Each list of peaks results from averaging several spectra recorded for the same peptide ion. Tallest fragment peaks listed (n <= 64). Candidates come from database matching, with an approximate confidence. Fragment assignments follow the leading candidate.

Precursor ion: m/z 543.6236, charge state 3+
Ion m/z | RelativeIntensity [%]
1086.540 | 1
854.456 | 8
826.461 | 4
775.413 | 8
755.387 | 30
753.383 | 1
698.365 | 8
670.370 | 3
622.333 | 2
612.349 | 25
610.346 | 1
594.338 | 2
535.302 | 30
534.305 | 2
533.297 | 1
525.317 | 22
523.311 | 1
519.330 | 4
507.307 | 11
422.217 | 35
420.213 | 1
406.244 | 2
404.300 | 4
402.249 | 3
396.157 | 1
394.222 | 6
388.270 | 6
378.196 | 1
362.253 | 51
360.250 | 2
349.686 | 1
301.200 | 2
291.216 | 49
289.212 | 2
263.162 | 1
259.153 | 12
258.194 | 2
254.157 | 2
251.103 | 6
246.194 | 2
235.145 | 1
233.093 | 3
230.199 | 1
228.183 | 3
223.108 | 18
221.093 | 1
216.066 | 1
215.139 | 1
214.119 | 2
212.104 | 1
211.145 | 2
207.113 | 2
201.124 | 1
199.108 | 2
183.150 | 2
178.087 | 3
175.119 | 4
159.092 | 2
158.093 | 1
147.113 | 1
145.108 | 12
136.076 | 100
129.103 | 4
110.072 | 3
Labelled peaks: 291.216 y1 | 362.253 y2 | 525.317 y3 | 263.162 y3 2+ | 612.349 y4 | 775.413 y5 | 259.153 b1 | 422.217 b2 | 535.302 b3 | 698.365 b4 | 755.387 b5 | 854.456 b6 | 594.338 y4-H2O | 1086.540 b8-H2O | 394.222 a2 | 507.307 a3 | 670.370 a4 | 826.461 a6 | 221.093 int. YG | 223.108 int. YS-CO | 233.093 int. YS-H2O | 251.103 int. YS | 136.076 immonium Y | 145.108 cleaved tag
Proposed peptide: (itraq4)-NYIYGVYSYAK(itraq4)
Estimated probability: 99%
Explained intensity: 84%; Residues whose order the peaks leave open: none

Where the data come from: Origin (species): Plasmodium falciparum. Ion dissociation was performed by HCD.